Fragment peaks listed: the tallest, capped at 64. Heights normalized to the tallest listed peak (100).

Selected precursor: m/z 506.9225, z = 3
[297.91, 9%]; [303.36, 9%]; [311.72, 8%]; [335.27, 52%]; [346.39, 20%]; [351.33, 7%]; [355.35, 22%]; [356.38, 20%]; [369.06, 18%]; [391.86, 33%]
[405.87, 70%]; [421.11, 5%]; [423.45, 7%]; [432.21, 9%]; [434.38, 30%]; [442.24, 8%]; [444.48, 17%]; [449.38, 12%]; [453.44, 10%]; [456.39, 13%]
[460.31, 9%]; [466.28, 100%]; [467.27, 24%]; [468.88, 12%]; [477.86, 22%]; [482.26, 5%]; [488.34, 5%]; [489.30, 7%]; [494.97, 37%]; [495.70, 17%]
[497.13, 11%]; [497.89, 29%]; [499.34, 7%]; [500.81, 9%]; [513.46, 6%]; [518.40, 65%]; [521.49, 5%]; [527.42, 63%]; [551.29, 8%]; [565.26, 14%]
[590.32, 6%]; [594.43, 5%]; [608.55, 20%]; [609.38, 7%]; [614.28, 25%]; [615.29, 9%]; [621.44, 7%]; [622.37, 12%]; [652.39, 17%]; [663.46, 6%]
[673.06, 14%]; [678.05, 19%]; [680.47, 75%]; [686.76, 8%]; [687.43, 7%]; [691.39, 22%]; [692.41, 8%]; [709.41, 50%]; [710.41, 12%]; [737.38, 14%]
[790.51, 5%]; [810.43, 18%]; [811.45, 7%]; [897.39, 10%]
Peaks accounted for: 303.36 y2 +QR; 466.28 y3 +Y; 565.26 y4 +V; 652.39 y5 +S; 709.41 y6 +G; 355.35 y6²⁺; 453.44 y8²⁺ +PV; 460.31 b4; 614.28 b6 +PG; 810.43 b8 +PV; 405.87 b8²⁺; 434.38 b9²⁺ +G; 477.86 b10²⁺ +S; 527.42 b11²⁺ +V; 673.06 b13²⁺ +YQ; 691.39 y6-H2O; 790.51 y7-H2O; 521.49 y10-H2O²⁺; 442.24 b4-H2O; 468.88 b10-H2O²⁺; 518.40 b11-H2O²⁺; 432.21 a4; 467.27 y3 13C; 615.29 b6 13C; 710.41 y6 13C; 811.45 b8 13C
Peptide: KEDSPGPVGSVYQR
Estimated confidence: very strong
Modifications: none
Molecular formula: C65H103N19O23
Precursor error: -1.2 ppm
Backbone bonds with an ion: 8 of 13
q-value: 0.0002
Measured neutral mass: 1517.746 Da
Order taken from the database: K1-S4, P5-G6, P7-V8

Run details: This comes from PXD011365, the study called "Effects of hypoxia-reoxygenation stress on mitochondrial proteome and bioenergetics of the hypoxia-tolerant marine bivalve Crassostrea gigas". The sample is from Magallana gigas. Sample conditions: material: gill mitochondria; extract: phosphoprotein-enriched mitochondrial proteins. The protein sample was treated with trypsin for digestion. MS2 resolution: low (0.5 m/z tolerance).